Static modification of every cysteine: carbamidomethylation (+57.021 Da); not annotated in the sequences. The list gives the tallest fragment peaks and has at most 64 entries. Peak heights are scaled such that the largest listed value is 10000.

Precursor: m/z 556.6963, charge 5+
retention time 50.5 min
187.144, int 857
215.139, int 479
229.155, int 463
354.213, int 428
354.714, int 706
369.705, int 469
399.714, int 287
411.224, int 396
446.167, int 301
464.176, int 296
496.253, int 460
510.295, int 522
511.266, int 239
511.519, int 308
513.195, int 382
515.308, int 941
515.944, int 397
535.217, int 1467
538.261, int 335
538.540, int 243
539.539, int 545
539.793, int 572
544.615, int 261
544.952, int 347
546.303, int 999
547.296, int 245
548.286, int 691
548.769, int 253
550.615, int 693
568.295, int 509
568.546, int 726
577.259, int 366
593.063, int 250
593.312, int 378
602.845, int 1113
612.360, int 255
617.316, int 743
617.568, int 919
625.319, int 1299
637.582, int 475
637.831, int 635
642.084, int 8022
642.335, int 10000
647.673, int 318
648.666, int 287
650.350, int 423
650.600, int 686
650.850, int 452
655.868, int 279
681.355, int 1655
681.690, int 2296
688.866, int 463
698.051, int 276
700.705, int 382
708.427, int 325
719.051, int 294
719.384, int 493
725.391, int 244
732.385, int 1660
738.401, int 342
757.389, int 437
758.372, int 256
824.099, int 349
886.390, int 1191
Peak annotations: 187.144 a(2) | 215.139 b(2) | 369.705 y(6)(2+) | 411.224 y(3) | 510.295 y(4) | 548.769 b(10)-17(2+) | 625.319 y(5) | 681.355 b(20)(3+) | 681.690 b(20)(3+) M+1 | 719.051 b(21)(3+) | 719.384 b(21)(3+) M+1 | 738.401 y(6) | 757.389 b(22)(3+) | 824.099 b(24)(3+)
Leading candidate: TLVGEEAREQAAKDKSSAAVIDVTKY, about even, 60%; another sequence or form, about even, 40%
Neutral mass: 2778.445 Da

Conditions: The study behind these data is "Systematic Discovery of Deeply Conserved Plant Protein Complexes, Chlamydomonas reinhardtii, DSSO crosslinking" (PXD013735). The sample comes from Chlamydomonas reinhardtii. Sample details: run type: fraction series; strain: UTEX 90; material: whole-cell native extract; treatment: DSSO crosslinking (0.5 mM, 1 hour); extract: size exclusion chromatography fraction of native extract; fraction: SEC fraction 15. Digestion was done with chymotrypsin. Precursors were fragmented using CID; instrument: Orbitrap Fusion Lumos.